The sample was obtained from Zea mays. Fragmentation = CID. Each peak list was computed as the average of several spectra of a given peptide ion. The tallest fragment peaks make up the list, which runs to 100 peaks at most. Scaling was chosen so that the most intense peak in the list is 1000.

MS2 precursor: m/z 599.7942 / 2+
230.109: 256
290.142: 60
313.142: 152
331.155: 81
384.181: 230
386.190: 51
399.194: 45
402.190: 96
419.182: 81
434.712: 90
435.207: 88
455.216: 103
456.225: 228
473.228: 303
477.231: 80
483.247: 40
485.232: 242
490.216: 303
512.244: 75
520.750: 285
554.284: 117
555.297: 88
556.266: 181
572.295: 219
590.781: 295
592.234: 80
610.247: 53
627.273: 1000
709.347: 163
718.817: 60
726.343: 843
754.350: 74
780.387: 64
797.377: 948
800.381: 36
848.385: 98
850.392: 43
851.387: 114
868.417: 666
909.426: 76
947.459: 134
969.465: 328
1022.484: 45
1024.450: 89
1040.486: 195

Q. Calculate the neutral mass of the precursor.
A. Take the m/z, subtract 1.00728, multiply what remains by 2, and you get 1197.574 Da.

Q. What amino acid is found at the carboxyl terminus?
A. R (arginine).

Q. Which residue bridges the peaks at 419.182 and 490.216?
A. Spacing 71.034 -> alanine (A), residue mass 71.037.

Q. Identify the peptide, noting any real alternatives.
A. SAATAAVHAEDR
Assignment confidence: 99%

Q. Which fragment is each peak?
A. y5 (627.273); y7 (797.377); y6 (726.343); y8 (868.417); y9 (969.465); b6 (473.228); y4 (490.216); precursor-H2O^2 (590.781); y10^2 (520.750); b3 (230.109); y9^2 (485.232); b5-H2O (384.181); b7 (572.295); y10 (1040.486); y11^2 (556.266); b8 (709.347); b4-H2O (313.142); b7-H2O (554.284); y8-NH3 (851.387); b10^2 (455.216); b5 (402.190); y8^2 (434.712); b11 (1024.450); b7-H2O+i (555.297); y8^2+i (435.207); y3 (419.182); b4 (331.155); b10 (909.426); y10-NH3^2 (512.244); b9 (780.387); y2 (290.142); y5-NH3 (610.247); y10-H2O (1022.484); y7^2 (399.194); y8-H2O (850.392)

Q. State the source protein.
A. Adenylosuccinate synthetase, chloroplastic (PURA, O24578), residues 44 to 55.

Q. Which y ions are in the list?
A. y2, y3, y4, y5, y6, y7, y8, y9, y10 and y11.